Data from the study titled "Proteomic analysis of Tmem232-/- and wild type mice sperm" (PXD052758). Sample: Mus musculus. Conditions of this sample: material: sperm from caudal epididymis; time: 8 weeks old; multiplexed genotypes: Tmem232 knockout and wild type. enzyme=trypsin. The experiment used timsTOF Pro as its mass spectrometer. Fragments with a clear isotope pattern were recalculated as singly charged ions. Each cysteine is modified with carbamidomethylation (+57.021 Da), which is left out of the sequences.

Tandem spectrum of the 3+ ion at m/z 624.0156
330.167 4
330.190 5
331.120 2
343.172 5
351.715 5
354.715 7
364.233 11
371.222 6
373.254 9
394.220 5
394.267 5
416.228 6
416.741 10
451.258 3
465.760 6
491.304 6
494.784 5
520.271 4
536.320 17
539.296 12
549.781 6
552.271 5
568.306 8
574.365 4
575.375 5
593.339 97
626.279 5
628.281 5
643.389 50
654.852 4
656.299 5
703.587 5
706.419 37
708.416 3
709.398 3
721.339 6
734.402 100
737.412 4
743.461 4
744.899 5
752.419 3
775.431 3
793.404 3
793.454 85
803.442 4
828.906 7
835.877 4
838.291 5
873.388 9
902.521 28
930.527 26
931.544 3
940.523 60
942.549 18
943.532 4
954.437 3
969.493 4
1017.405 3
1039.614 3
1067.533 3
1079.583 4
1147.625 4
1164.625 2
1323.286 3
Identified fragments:
b3	364.233
y3	373.254
b7^2+	416.228
b8^2+	465.760
y4	536.320
b9^2+	539.296
b5	574.365
y5	593.339
y6	706.419
b6	734.402
y13-H2O^2+	744.899
y7-H2O	775.431
y7	793.454
a8	902.521
b8	930.527
y8	940.523
y9	1039.614
b10	1164.625
Interpretation: ILHPLCPVFSLGYVVR
Match confidence: 0.99
Modifications: only the fixed ones | Elemental formula: C89H140N22O20S | Monoisotopic mass: 1869.0335 Da | Share of listed intensity explained: 65% | From protein: P2X purinoceptor 1 (P2rx1, P51576) | Order not shown by the fragments: I1-H3, P4-L5, V14-R16